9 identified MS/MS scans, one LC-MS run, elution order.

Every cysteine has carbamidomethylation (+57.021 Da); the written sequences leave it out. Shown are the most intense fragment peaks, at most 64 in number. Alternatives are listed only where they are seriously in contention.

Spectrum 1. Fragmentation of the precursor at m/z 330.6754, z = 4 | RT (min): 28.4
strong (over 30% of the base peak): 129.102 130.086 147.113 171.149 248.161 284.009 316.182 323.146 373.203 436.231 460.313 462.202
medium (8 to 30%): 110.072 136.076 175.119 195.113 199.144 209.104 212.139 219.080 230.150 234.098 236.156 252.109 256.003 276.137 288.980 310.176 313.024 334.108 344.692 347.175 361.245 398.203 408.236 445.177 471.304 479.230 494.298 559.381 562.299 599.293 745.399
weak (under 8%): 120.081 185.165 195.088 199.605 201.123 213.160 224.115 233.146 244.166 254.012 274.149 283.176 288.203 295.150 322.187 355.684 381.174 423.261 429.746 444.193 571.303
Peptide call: KM[+15.9949]ADIGGHAIYK
How sure: confident, 99%
Not ruled out: none in contention
Modifications: oxidation on M2
Species: Homo sapiens
Labelled peaks: y(1) 147.113, y(2) 310.176, y(3) 423.261, y(4) 494.298, y(5) 2+ 316.182, y(6) 2+ 344.692, y(7) 745.399, y(7) 2+ 373.203, y(8) 2+ 429.746, b(2) 276.137, b(3) 347.175, b(4) 462.202, y(1)-H2O 129.102, y(1)-NH3 130.086, b(2)-CH4SO 212.139, b(3)-CH4SO 283.176, b(4)-CH4SO 398.203, b(4)-H2O 444.193, b(4)-NH3 445.177, internal GGH 252.109, internal HAI 322.187, internal GGHA 323.146, internal M[+15.9949]AD 334.108, H immonium 110.072, Y immonium 136.076

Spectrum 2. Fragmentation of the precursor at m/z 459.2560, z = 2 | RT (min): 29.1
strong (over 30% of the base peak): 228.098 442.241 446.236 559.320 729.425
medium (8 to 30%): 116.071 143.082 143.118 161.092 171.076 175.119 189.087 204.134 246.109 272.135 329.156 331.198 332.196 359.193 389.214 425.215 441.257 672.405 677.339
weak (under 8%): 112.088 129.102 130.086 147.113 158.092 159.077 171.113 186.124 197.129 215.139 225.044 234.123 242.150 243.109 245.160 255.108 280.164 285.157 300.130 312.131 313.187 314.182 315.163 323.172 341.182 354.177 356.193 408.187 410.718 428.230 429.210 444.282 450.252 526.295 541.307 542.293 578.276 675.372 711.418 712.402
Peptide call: STGILGGQGK
How sure: confident, 99%
Not ruled out: none in contention
Modifications: none
Species: Homo sapiens
Labelled peaks: y(1) 147.113, y(2) 204.134, y(3) 332.196, y(4) 389.214, y(5) 446.236, y(6) 559.320, y(6) 2+ 280.164, y(7) 672.405, y(8) 729.425, b(2) 189.087, b(3) 246.109, b(4) 359.193, y(1)-H2O 129.102, y(1)-NH3 130.086, y(2)-H2O 186.124, y(3)-H2O 314.182, y(3)-NH3 315.163, y(5)-NH3 429.210, y(6)-NH3 542.293, y(8)-NH3 712.402, b(2)-H2O 171.076, b(3)-H2O 228.098, b(4)-H2O 341.182, a(2) 161.092, a(4) 331.198, prec-H2O 2+ 450.252, internal GI-CO 143.118, internal TG 159.077, internal GI 171.113, internal GGQ 243.109, internal GGQG 300.130, internal LGGQ 356.193

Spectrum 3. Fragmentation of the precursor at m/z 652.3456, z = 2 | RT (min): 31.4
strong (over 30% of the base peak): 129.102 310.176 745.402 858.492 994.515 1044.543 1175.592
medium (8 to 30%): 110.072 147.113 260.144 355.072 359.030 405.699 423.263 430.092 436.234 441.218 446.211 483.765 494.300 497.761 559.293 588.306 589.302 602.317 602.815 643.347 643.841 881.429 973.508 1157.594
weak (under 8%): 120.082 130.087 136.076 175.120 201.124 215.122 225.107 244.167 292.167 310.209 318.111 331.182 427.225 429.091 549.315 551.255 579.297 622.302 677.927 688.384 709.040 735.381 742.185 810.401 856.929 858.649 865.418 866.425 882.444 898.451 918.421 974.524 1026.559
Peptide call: KMADIGGHAIYK
How sure: confident, 99%
Not ruled out: none in contention
Modifications: none
Species: Homo sapiens
Labelled peaks: y(1) 147.113, y(2) 310.176, y(3) 423.263, y(4) 494.300, y(6) 688.384, y(7) 745.402, y(8) 858.492, y(9) 973.508, y(10) 1044.543, y(11) 1175.592, y(11) 2+ 588.306, b(2) 260.144, b(3) 331.182, b(4) 446.211, b(5) 559.293, b(8) 810.401, b(8) 2+ 405.699, b(9) 881.429, b(9) 2+ 441.218, b(10) 994.515, b(10) 2+ 497.761, b(11) 1157.594, b(11) 2+ 579.297, y(1)-H2O 129.102, y(1)-NH3 130.087, y(2)-H2O 292.167, prec-H2O 2+ 643.347, prec-NH3 2+ 643.841, internal MAD 318.111, H immonium 110.072, Y immonium 136.076

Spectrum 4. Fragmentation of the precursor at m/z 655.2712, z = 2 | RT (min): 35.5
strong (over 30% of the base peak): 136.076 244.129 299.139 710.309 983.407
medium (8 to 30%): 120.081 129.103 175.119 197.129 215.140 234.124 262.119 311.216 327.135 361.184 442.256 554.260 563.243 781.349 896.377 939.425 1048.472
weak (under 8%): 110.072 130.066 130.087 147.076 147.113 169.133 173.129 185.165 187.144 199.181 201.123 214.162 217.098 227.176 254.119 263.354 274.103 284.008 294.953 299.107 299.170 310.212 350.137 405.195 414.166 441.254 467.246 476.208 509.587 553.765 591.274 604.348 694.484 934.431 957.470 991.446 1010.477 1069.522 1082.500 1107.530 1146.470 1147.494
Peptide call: YYSN[+0.9840]AFSDADR
How sure: confident, 99%
Not ruled out: none in contention
Modifications: deamidation on N4
Species: Homo sapiens
Labelled peaks: y(1) 175.119, y(3) 361.184, y(4) 476.208, y(5) 563.243, y(6) 710.309, y(7) 781.349, y(8) 896.377, y(9) 983.407, y(10) 1146.470, b(2) 327.135, b(3) 414.166, a(2) 299.139, internal SN[+0.9840]A 274.103, internal FSD 350.137, F immonium 120.081, Y immonium 136.076

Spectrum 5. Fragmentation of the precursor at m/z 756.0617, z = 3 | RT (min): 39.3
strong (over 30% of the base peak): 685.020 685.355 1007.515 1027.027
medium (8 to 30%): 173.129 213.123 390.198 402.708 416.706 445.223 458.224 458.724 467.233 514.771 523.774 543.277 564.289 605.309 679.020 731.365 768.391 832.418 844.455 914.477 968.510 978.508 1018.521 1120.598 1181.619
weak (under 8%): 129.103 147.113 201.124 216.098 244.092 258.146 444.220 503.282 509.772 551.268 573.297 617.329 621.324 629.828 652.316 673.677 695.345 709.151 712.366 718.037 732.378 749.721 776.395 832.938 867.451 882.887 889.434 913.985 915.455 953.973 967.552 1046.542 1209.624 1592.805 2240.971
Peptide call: [+43.0058]-AVPETRPNHTIYINNLNEK
How sure: confident, 99%
Not ruled out: none in contention
Modifications: carbamylation on the N-terminus
Species: Homo sapiens
Labelled peaks: y(1) 147.113, y(3) 390.198, y(4) 503.282, y(5) 617.329, y(6) 731.365, y(7) 844.455, y(8) 1007.515, y(9) 1120.598, y(15) 2+ 913.985, y(16) 2+ 978.508, y(17) 2+ 1027.027, y(17) 3+ 685.020, b(13) 2+ 768.391, y(1)-H2O 129.103, y(2)-H2O 258.146, y(17)-NH3 2+ 1018.521, b(7)-H2O 776.395, b(11)-H2O 2+ 621.324, internal PETRPN 695.345, y(17) 3+ M+1 685.355

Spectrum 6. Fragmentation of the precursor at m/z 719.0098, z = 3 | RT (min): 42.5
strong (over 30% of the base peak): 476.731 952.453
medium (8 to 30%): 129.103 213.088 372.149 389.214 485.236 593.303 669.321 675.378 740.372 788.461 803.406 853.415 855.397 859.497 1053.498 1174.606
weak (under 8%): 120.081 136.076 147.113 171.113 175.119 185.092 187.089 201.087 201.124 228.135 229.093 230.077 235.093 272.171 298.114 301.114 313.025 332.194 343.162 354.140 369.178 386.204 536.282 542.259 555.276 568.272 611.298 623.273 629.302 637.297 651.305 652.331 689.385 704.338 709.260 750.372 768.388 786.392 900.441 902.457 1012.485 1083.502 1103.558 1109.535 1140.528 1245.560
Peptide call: IGGDAATTVNNSTPDFGFGGQK as its M+1 isotope
How sure: fairly confident, 90%
Not ruled out: none in contention
Modifications: none
Species: Homo sapiens
Labelled peaks: y(1) 147.113, y(3) 332.194, y(4) 389.214, y(5) 536.282, y(6) 593.303, y(7) 740.372, y(8) 855.397, y(9) 952.453, y(9) 2+ 476.731, y(10) 1053.498, y(11) 1140.528, b(2) 171.113, b(3) 228.135, b(4) 343.162, b(6) 485.236, b(9) 786.392, b(10) 900.441, y(1)-H2O 129.103, b(7)-H2O 568.272, b(8)-H2O 669.321, b(9)-H2O 768.388, b(12)-H2O 1083.502, internal PD-CO 185.092, internal TV 201.124, internal PD 213.088, internal NN 229.093, internal GGD 230.077, internal GGDA 301.114, F immonium 120.081

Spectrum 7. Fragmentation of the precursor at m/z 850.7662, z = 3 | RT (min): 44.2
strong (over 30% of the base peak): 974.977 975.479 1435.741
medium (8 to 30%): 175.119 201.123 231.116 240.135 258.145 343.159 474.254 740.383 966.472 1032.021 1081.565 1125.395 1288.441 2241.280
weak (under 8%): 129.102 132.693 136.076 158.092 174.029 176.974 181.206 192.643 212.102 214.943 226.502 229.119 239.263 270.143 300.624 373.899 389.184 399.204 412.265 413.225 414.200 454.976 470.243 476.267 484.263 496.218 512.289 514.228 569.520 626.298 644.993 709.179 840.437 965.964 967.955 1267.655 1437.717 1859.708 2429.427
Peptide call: ASVMVLPNSNTPAADLEVQQATHR as its M+1 isotope
How sure: fairly confident, 85%
Not ruled out: none in contention
Modifications: none
Species: Homo sapiens
Labelled peaks: y(1) 175.119, y(3) 413.225, y(4) 484.263, y(6) 740.383, y(9) 1081.565, y(11) 1267.655, y(13) 1435.741, y(18) 2+ 974.977, b(3) 258.145, b(4) 389.184, y(1)-NH3 158.092, y(18)-H2O 2+ 965.964, y(18)-NH3 2+ 966.472, b(3)-H2O 240.135, b(5)-H2O 470.243, internal TPA 270.143, internal PNSNT 514.228, y(18) 2+ M+1 975.479

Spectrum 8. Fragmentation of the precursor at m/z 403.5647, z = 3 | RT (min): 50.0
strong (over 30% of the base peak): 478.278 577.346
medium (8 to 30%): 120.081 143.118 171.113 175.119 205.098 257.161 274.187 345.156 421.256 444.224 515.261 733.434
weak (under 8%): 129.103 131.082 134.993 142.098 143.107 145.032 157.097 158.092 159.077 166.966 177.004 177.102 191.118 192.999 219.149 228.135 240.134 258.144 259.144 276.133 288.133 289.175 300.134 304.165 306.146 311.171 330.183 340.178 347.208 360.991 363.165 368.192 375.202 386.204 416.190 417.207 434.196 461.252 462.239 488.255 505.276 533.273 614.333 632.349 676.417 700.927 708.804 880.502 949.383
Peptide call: AVSAFGVVGFVR
How sure: confident, 99%
Not ruled out: none in contention
Modifications: none
Species: Homo sapiens
Labelled peaks: y(1) 175.119, y(2) 274.187, y(3) 421.256, y(4) 478.278, y(5) 577.346, y(5) 2+ 289.175, y(6) 676.417, y(7) 733.434, y(8) 880.502, b(2) 171.113, b(3) 258.144, b(6) 533.273, b(7) 632.349, y(1)-NH3 158.092, y(2)-NH3 257.161, y(4)-NH3 461.252, b(3)-H2O 240.134, b(4)-H2O 311.171, b(6)-H2O 515.261, b(7)-H2O 614.333, a(2) 143.118, a(6) 505.276, internal GV-CO 129.103, internal SA-CO 131.082, internal GV 157.097, internal SA 159.077, internal FG-CO 177.102, internal FG 205.098, internal AFG 276.133, internal SAF-H2O 288.133, internal FGV 304.165, internal SAF 306.146, internal SAFG 363.165, internal AFGV 375.202, F immonium 120.081

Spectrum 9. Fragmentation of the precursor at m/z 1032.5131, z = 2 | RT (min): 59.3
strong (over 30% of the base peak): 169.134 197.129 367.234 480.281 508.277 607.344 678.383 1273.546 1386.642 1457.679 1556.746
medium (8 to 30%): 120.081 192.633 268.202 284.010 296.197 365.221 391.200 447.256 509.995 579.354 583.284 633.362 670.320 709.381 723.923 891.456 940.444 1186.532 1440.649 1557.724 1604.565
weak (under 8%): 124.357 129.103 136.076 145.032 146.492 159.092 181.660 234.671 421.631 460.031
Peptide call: [-17.0265]-QVTPVVALSNESWSMSFAK
How sure: fairly confident, 90%
Not ruled out: none in contention
Modifications: cyclisation to pyroglutamate on the N-terminus
Species: Homo sapiens
Labelled peaks: y(3) 365.221, y(5) 583.284, y(6) 670.320, y(10) 1186.532, y(11) 1273.546, y(12) 1386.642, y(13) 1457.679, y(14) 1556.746, b(5) 508.277, b(6) 607.344, b(7) 678.383, y(1)-H2O 129.103, y(13)-NH3 1440.649, b(4)-H2O 391.200, a(5) 480.281, a(6) 579.354, internal PV-CO 169.134, internal PV 197.129, internal PVV 296.197, internal PVVA 367.234, F immonium 120.081, W immonium 159.092

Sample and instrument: The sample was prepared from Homo sapiens. Digestion was done with trypsin. Fragmentation type: HCD.